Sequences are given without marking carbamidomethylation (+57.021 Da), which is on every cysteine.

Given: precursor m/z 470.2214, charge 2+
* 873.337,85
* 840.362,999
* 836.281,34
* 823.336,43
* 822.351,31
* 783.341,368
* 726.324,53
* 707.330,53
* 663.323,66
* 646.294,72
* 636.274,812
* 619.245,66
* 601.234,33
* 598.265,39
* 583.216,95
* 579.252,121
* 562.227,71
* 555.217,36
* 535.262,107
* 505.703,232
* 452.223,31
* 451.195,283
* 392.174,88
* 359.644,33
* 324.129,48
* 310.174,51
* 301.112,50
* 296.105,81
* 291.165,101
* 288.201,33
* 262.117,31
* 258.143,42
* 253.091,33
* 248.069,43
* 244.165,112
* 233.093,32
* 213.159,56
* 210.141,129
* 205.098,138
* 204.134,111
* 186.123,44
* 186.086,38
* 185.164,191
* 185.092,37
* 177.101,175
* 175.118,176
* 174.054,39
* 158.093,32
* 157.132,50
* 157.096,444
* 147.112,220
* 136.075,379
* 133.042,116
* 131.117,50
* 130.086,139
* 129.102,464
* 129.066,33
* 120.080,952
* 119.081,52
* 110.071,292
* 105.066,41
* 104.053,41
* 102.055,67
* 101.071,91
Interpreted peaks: 147.112 -> y1 | 204.134 -> y2 | 291.165 -> y3 | 451.195 -> y4 | 579.252 -> y5 | 636.274 -> y6 | 783.341 -> y7 | 392.174 -> y7^2+ | 840.362 -> y8 | 157.096 -> b2 | 130.086 -> y1-NH3 | 186.123 -> y2-H2O | 562.227 -> y5-NH3 | 619.245 -> y6-NH3 | 822.351 -> y8-H2O | 823.336 -> y8-NH3 | 129.102 -> a2 | 158.093 -> internal-GQ-CO | 177.101 -> internal-GF-CO | 186.086 -> internal-GQ | 205.098 -> internal-GF | 248.069 -> internal-CS | 262.117 -> internal-GFG | 101.071 -> imm Q | 120.080 -> imm F | 133.042 -> imm C(cam)
Peptide matches: {"VGFGQCSGK": "99%"}
Modified residues: only the fixed ones | Error: +0.3 ppm | Share of listed intensity explained: 66% | Bond coverage: 8 of 8 | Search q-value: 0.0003 | Observed mass: 938.428 Da | Order not shown by the fragments: none

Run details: The specimen is from Actinia fragacea. SDT lysis with sonication (tissues homogenised), FASP with trypsin digestion, C18 desalting; nano-LC-MS/MS on PepMap C18 column, Q Exactive HF, positive mode, data-dependent top-15 acquisition. Peptides were produced with trypsin as the protease. Spectra were acquired on Q Exactive HF.